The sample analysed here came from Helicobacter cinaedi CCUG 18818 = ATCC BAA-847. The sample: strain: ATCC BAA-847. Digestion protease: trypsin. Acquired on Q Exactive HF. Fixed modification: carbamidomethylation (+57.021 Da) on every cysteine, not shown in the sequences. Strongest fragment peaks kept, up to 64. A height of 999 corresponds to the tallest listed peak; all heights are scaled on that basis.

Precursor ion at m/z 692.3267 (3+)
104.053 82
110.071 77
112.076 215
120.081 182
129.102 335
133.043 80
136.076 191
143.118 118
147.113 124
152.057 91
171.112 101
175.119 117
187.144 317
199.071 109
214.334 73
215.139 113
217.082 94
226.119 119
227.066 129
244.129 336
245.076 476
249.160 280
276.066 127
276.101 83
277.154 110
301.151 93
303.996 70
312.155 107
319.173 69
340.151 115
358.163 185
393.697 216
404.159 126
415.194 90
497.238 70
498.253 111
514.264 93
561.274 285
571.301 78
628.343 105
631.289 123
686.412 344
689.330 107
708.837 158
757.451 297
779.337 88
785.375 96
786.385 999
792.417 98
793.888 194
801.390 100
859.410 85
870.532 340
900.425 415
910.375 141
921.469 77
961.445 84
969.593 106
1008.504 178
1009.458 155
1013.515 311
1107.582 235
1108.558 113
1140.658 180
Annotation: 175.119: y1 +R, 319.173: y3 +SG, 561.274: y5 +NQ, 689.330: y6 +Q, 786.385: y7 +P, 393.697: y7^2, 900.425: y8 +N, 1013.515: y9 +L, 708.837: y12^2 +CDK, 793.888: y14^2 +GI, 859.410: y15^2 +M, 245.076: b2 +ED, 358.163: b3 +I, 498.253: y9-18^2, 785.375: y14-17^2, 227.066: b2-18, 340.151: b3-18, 217.082: a2, 404.159: int. CDK, 104.053: imm(M), 133.043: imm(C(cam))
Ranking:
#1 EDIMGICDKLNPQNQSGR (prob. 0.99)
Formula: C83H139N27O31S2
Error: +0.5 ppm
Matched intensity: 41%
Neutral mass: 2073.958 Da